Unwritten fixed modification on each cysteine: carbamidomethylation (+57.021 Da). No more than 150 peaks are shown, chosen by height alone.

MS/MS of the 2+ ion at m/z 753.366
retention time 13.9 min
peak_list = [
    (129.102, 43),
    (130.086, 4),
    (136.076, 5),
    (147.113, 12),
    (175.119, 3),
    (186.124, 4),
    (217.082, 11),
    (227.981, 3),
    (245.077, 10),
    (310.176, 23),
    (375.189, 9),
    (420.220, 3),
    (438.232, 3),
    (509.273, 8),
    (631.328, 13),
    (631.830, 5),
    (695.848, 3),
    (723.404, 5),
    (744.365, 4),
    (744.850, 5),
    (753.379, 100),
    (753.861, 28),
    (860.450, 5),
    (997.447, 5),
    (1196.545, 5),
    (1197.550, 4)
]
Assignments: y1-18 129.102, y1-17 130.086, immonium Y 136.076, y1 147.113, internal-GK 186.124, a2 217.082, b2 245.077, y2 310.176, y3-18 420.220, y3 438.232, y4 509.273, y11^2 631.328, y11^2 M+1 631.830, y12^2 695.848, y6 723.404, p-18^2 744.365, p-17^2 744.850, y7 860.450, b9 997.447, b11 1196.545, b11 M+1 1197.550
Hits:
* DESGKEHTLAQYK - near certain, 99%
PTMs: none
Elemental formula: C64H100N18O24
Calculated mass: 1504.7158 Da
Cleavages seen: 8 of 12
Taxon: Myxococcus xanthus
Order not fixed by the main ion series: S3-E6, T8-L9

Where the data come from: The biological source of the sample is Myxococcus xanthus DK 1622. Recorded for this sample: strain: DK1622 derivative. Digestion: trypsin. Acquired on Q Exactive.